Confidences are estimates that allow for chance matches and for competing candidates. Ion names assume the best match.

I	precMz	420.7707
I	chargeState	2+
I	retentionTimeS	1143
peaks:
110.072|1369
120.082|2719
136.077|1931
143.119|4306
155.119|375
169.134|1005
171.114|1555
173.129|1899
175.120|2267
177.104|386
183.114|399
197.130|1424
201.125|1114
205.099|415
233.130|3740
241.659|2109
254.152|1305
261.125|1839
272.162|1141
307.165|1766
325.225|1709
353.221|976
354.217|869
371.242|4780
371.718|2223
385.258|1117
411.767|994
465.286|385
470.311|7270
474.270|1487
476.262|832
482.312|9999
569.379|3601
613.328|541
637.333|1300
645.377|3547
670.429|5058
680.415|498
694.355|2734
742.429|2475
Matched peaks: 175.12: y1 +R, 371.24: y3 +PV, 470.31: y4 +V, 569.38: y5 +V, 670.43: y6 +T, 171.11: b2 +GL, 272.16: b3 +T, 354.22: y3-NH3, 254.15: b3-H2O, 353.22: b4-H2O, 143.12: a2, 411.77: prec-H2O(2+)
Likeliest peptide: GLTVVPVR, high, 99%
Modifications: none
Theoretical neutral mass: 839.5229 Da
Precursor mass error: +4.7 ppm
Share of listed intensity explained: 40%
Bond coverage: 5 of 7
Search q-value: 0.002
Looks chimeric with: VPYPPLR, 2+, precursor 421.25. Ions: 197.13: b2, 385.26: y3, 482.31: y4, 645.38: y5, 742.43: y6

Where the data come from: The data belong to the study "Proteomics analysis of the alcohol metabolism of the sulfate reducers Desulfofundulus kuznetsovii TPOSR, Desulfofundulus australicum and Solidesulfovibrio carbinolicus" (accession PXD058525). Conditions of this sample: material: cells; genotype: wild type; treatment: electron donor: ethanol; dose: 20 mM; medium: sulfate basal medium with cobalt and vitamin B12; time: mid-exponential phase. Cleaved with trypsin. Fragmentation was carried out by HCD, with Orbitrap Exploris 480 as the instrument.